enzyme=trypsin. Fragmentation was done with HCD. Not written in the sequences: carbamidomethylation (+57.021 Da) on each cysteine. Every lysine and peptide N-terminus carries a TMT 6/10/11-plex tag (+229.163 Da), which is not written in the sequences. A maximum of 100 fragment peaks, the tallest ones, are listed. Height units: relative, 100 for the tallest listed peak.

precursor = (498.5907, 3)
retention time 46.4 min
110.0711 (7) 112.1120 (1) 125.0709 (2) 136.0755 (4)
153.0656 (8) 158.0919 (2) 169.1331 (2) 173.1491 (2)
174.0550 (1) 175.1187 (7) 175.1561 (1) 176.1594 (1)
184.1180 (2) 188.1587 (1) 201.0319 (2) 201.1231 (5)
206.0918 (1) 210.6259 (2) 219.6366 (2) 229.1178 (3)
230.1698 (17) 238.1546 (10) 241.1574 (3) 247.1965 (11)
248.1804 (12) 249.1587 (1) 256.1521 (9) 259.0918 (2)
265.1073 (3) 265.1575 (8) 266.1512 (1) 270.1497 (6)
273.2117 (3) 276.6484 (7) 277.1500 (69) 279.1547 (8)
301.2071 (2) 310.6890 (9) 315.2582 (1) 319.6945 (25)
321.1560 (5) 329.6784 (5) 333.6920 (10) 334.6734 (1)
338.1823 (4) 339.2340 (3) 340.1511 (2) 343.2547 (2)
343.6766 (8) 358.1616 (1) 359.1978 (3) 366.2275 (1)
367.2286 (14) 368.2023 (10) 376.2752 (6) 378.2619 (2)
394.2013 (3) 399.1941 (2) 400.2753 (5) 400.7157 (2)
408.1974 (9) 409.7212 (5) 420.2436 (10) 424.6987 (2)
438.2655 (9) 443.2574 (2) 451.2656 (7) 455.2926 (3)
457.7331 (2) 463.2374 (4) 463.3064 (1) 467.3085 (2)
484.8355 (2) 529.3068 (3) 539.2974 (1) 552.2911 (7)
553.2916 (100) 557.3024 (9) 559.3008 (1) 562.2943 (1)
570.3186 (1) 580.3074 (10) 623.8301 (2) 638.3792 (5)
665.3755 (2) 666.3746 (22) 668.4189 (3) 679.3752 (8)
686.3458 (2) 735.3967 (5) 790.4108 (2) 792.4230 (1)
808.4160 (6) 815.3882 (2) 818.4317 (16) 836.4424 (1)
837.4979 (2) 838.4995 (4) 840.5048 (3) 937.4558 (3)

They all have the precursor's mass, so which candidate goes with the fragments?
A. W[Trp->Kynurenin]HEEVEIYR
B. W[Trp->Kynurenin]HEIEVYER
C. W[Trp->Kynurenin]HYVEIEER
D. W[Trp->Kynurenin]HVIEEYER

W[Trp->Kynurenin]HEEVEIYR, choice A. Per candidate, the matched b and y ions number 15 for A, 8 for B, 5 for C and 5 for D.

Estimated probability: 0.90
Labelled peaks: y1 175.12, y2 338.18, y3 451.27, y4 580.31, y5 679.38, y6 808.42, y7 937.46, b1 420.24, b2 557.30, b2(2+) 279.15, b3 686.35, b3(2+) 343.68, b4 815.39, b4(2+) 408.20, b5(2+) 457.73, y1-NH3 158.09, y2-NH3 321.16, y4-H2O 562.29, y6-H2O 790.41, b2-H2O 539.30, b2-H2O(2+) 270.15, b3-H2O(2+) 334.67, b4-H2O(2+) 399.19, a2 529.31, int. EEV-H2O 340.15, int. EEV 358.16, imm(H) 110.07, imm(Y) 136.08, cleaved tag 230.17